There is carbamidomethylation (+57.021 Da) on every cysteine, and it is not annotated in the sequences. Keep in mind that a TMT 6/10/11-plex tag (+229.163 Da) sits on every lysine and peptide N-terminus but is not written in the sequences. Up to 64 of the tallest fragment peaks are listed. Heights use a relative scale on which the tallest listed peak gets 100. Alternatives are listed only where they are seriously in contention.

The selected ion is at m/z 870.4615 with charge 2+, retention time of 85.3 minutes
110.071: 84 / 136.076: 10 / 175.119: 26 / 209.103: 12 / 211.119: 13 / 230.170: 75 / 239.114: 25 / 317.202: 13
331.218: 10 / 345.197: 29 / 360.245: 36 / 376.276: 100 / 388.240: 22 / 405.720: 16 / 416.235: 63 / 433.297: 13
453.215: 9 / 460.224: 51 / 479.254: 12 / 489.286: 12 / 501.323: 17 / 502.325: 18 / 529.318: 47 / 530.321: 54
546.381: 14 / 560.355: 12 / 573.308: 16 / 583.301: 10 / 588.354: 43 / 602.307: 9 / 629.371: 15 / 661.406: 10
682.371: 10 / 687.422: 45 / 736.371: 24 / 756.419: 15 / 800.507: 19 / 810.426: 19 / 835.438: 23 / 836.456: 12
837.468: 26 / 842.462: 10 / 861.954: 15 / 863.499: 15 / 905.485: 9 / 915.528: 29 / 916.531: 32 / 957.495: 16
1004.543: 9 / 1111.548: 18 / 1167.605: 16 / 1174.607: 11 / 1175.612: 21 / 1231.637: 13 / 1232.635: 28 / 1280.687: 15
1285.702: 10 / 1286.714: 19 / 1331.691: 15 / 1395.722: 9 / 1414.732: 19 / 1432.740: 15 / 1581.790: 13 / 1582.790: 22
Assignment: DDIYVFEININR
Assignment confidence: 0.99
Theoretical neutral mass: 1738.9093 Da; Mass error: -0.5 ppm; Matched intensity: 25%; Backbone bonds with an ion: 7 of 11; Neutral mass: 1738.908 Da
Peak labels:
mz,ion
136.076,immonium Y
175.119,y1
230.170,intact tag
317.202,a1
345.197,b1
460.224,b2
573.308,b3
629.371,y5
736.371,b4
835.438,b5
861.954,precursor-NH3(2+)
905.485,y7
1004.543,y8
1111.548,b7
1167.605,y9
1280.687,y10
1395.722,y11

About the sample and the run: The study's record names Homo sapiens and Mus musculus. Recorded for this sample: method: TMT isobaric labelling, high pH reversed-phase fractionation, nanoLC-MS/MS DDA; fraction: fraction 10. Proteins were subjected to digestion with trypsin. Ion dissociation was performed by HCD.